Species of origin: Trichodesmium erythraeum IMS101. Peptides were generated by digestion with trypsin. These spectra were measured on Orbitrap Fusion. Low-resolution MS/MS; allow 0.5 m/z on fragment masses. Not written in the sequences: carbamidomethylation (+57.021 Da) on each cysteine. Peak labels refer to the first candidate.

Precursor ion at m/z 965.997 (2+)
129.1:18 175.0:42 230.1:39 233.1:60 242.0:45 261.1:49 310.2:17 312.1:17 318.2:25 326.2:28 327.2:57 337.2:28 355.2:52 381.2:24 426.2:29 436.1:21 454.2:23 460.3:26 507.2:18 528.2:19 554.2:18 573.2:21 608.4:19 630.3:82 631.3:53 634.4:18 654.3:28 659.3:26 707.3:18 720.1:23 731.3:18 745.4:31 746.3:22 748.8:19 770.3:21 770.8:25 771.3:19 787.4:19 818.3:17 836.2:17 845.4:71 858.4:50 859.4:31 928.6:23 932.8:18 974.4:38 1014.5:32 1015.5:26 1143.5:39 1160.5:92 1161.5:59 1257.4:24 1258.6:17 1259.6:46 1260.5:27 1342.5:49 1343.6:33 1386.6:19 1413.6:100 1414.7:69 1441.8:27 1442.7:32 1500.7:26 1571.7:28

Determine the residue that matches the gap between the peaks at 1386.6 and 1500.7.
Here the gap is 114.1, a match for asparagine (N) with its residue mass of 114.0.

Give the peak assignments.
175.0 [y1]; 233.1 [a2]; 261.1 [b2]; 460.3 [y4]; 528.2 [b5-NH3]; 573.2 [y5]; 630.3 [y6]; 745.4 [y7]; 770.3 [b7-H2O]; 836.2 [y16++]; 858.4 [y8]; 859.4 [y8 iso1]; 974.4 [b9]; 1014.5 [y10]; 1015.5 [y10 iso1]; 1143.5 [y11]; 1386.6 [y13]; 1500.7 [y14]; 1571.7 [y15]

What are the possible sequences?
FIVANENEGVLDGLAVDR, confident

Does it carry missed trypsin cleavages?
No.

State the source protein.
SMP-30/Gluconolaconase/LRE-like region (Tery_1771, Q114P3), residues 632 to 649.

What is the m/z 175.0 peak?
Ion y1 is the peak at m/z 175.0: the last residue (R), charge 1+.

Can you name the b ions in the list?
b2 and b9.